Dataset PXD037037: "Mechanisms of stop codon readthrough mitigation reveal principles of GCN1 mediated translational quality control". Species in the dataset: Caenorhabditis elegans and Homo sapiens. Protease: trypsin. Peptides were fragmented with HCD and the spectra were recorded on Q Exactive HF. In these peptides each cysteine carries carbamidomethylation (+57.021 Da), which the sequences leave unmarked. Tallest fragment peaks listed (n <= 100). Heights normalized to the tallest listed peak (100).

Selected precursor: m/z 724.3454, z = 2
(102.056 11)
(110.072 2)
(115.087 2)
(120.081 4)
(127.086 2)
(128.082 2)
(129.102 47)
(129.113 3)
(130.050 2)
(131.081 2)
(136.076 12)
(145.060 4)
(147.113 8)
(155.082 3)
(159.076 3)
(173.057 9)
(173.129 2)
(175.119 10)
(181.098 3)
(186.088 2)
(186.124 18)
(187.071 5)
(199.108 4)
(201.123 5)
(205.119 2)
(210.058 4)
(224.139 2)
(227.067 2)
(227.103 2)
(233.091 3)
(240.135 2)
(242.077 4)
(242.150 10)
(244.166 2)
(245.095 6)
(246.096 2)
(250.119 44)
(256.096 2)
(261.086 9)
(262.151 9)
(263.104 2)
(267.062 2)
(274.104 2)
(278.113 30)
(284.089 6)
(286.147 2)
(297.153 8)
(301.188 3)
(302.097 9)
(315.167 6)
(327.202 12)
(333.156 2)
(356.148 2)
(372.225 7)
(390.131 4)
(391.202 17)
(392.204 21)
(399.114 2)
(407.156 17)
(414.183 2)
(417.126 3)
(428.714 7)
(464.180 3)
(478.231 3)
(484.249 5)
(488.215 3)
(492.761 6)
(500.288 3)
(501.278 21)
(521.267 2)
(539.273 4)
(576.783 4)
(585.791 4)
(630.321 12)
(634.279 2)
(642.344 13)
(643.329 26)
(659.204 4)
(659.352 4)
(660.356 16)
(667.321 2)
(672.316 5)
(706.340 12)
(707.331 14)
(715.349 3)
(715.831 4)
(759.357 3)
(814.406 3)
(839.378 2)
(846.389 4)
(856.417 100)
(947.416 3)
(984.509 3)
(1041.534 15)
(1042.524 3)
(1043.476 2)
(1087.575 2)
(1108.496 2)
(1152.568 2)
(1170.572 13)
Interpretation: NYEGKPEEPTQR
Confidence: 99%
Mods: none
Theoretical neutral mass: 1446.6739 Da
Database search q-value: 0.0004
Protein: Major facilitator superfamily (MFS) profile domain-containing protein (mct-2, Q9UAT3)
Location: 242-253
Organism: Caenorhabditis elegans
Peak labels:
* 856.417 = y7+
* 250.119 = a2+
* 278.113 = b2+
* 501.278 = y4+
* 186.124 = internal GK
* 407.156 = b3+
* 1041.534 = y9+
* 1170.572 = y10+
* 136.076 = imm. Y
* 630.321 = y5+
* 102.056 = imm. E
* 175.119 = y1+
* 261.086 = b2-NH3+
* 297.153 = internal EGK-H2O
* 428.714 = y7++
* 315.167 = internal EGK
* 492.761 = y8++
* 187.071 = internal EG
* 484.249 = y4-NH3+
* 576.783 = y10-H2O++
* 390.131 = b3-NH3+
* 715.831 = p-NH3++
* 585.791 = y10++
* 199.108 = internal PT
* 984.509 = y8+
* 181.098 = internal PT-H2O
* 759.357 = y6+
* 159.076 = internal EG-CO
* 947.416 = b8+
* 129.113 = imm. R
* 464.180 = b4+
* 715.349 = p-H2O++
* 478.231 = internal YEGK
* 227.103 = internal PE
* 667.321 = y11++
* 1152.568 = y10-H2O+
* 521.267 = y9++
* 839.378 = y7-NH3+
* 356.148 = internal PEE
* 286.147 = y2-NH3+